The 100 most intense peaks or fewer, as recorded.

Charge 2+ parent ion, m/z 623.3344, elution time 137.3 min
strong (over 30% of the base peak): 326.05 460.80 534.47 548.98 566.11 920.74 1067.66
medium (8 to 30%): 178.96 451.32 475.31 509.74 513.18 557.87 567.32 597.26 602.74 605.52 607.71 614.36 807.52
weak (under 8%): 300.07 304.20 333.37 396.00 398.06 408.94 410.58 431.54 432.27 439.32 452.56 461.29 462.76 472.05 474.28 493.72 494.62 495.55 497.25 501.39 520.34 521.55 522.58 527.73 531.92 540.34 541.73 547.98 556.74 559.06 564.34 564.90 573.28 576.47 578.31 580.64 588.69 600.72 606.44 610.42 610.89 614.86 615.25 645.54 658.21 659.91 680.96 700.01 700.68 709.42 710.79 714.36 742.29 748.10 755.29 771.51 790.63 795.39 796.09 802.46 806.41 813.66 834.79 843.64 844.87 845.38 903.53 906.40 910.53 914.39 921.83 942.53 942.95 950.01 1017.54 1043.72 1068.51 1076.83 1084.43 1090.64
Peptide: [+304.2071]-GLFGQLFC[+57.0215]
Certainty: strong, 95%
Alternatives: nothing close
Mods: a TMTpro tag on the N-terminus and carbamidomethylation on C8
Formula: C52[13C]7H89N11[15N]2O14S
Calculated mass: 1244.6548 Da
Precursor error: -0.5 ppm
Explained intensity: 32%
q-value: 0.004
Precursor neutral mass: 1244.654 Da
Residues whose order the peaks leave open: G1-L2, F3-G4
Ion assignments: y1+ = 178.96, y2+ = 326.05, y3+ = 439.32, b2+ = 475.31, y4+ = 567.32, precursor-H2O++ = 614.36, b5+ = 807.52, b6-NH3+ = 903.53, b6+ = 920.74, b6+ isotope = 921.83, b7+ = 1067.66, b7+ isotope = 1068.51

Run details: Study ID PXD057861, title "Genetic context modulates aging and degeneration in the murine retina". Sample origin: Mus musculus. Proteolytic enzyme: trypsin. The fragmentation method was CID, and the measurements were made on Orbitrap Eclipse. MS2 resolution: low (0.5 m/z tolerance).